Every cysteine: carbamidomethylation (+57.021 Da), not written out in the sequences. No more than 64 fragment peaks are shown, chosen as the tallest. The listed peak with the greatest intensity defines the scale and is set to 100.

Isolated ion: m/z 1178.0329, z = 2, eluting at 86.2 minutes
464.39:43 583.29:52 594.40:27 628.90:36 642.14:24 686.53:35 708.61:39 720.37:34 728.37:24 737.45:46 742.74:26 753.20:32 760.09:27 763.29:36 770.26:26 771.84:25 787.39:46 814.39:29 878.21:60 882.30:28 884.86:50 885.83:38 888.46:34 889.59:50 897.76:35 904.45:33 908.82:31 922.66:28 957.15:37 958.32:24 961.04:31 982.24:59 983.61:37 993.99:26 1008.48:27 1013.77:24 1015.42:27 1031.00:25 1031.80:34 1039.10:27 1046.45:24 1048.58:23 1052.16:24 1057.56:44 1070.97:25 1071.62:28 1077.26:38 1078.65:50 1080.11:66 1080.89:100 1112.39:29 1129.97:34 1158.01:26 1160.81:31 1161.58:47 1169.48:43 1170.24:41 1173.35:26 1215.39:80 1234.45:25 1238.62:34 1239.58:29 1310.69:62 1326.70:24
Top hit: LSLNNDIFEANSDSDQQSETK (confidence 0.90)
Mods: none
Elemental formula: C96H151N27O42
Theoretical neutral mass: 2354.0510 Da
Error: +0.1 ppm
Share of listed intensity explained: 9%
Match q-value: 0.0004
Protein match: M-phase phosphoprotein 8 (MPHOSPH8, Q99549)
Organism: Homo sapiens
Neutral mass: 2354.051 Da
Labelled peaks:
y4+	464.39
y6+	720.37
y11+	1238.62
y11+ isotope	1239.58
y8+	922.66
b7+	770.26
b9+	1046.45

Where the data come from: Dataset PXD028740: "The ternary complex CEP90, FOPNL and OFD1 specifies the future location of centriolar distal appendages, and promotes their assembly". The sample originates from Homo sapiens. Recorded for this sample: strain: HEK293 Flp-In T-REx; material: centrosome-nucleus complexes; extract: streptavidin pull-down (BioID). The enzyme used for digestion was trypsin. The mass spectrometer used was Orbitrap Fusion, with CID as the fragmentation method. Fragment tolerance: 0.5 m/z.